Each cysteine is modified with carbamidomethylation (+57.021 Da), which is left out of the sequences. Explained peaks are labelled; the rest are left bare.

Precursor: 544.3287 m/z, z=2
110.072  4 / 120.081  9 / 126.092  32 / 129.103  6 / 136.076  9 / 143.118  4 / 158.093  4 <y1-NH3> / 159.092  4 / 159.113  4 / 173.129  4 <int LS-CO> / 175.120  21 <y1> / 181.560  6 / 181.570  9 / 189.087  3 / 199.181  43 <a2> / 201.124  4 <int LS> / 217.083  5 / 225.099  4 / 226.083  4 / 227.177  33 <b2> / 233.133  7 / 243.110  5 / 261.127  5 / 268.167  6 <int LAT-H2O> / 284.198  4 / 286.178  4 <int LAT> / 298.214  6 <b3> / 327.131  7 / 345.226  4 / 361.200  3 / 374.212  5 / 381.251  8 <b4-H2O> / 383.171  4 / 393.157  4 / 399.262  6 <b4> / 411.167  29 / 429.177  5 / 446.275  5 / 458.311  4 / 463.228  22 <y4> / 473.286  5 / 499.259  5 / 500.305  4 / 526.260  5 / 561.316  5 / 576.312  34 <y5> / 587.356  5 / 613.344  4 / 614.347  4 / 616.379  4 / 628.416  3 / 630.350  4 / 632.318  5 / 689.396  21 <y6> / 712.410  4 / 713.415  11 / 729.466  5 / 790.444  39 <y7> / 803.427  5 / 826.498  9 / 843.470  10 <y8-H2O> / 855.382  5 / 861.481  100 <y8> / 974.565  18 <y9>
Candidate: ILATLLSNSR 99%
Formula: C47H86N14O15
Monoisotopic mass: 1086.6397 Da
Share of listed intensity explained: 57%
Cleavages seen: 7 of 9
Protein: Probable GTPase-activating protein GYL1 (GYL1, Q04322)
Position in protein: 484-493
Observed mass: 1086.643 Da

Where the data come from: Source species: Saccharomyces cerevisiae. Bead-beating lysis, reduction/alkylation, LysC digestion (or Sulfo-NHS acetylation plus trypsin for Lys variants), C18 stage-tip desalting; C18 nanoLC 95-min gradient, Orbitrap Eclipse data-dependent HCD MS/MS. Conditions of this sample: material: cells; medium: medium lacking leucine and uracil. Digest: trypsin. The mass spectrometer used was Orbitrap Eclipse, with HCD as the fragmentation method.